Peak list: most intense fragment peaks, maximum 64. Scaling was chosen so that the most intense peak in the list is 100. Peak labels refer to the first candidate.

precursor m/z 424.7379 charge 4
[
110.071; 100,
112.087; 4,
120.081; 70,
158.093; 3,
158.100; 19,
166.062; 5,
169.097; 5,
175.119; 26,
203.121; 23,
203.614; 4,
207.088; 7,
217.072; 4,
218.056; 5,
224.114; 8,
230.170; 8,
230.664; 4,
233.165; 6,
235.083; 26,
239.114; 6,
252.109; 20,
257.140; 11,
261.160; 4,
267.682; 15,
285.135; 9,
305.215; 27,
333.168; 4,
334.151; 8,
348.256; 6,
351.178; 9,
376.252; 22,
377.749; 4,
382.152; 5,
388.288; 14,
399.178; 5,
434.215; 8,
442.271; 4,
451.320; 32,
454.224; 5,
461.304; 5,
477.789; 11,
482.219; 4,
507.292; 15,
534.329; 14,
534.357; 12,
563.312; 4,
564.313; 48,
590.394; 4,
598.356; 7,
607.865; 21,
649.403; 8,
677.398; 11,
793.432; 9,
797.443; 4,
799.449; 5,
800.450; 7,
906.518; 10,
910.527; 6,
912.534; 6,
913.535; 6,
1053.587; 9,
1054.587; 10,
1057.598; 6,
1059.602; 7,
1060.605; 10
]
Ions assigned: 175.119 y1+ +R; 377.749 y3++ +FK[+304.2071]; 442.271 y4++ +E; 477.789 y5++ +A; 534.329 y6++ +I; 607.865 y7++ +F; 482.219 b4+; 158.093 y1-NH3+; 590.394 y2-NH3+; 203.121 a2+; 454.224 a4+; 351.178 int(VNH); 399.178 int(NHF); 110.071 immonium H; 112.087 immonium R-NH3; 120.081 immonium F; 305.215 tag ion
Interpretation: MVNHFIAEFK[+304.2071]R, probable, 90%
Theoretical neutral mass: 1694.9251 Da; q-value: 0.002; From protein: Heat shock cognate 71 kDa protein (HSPA8, P11142); Order not fixed by the main ion series: M1-H4, F9-K10

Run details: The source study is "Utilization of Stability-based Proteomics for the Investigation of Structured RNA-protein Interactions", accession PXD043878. Species of origin: Homo sapiens. The sample: strain: LNCaP; material: nuclear lysate. Digestion was done with trypsin. For these measurements the instrument was Orbitrap Exploris 480 and fragmentation was done by HCD.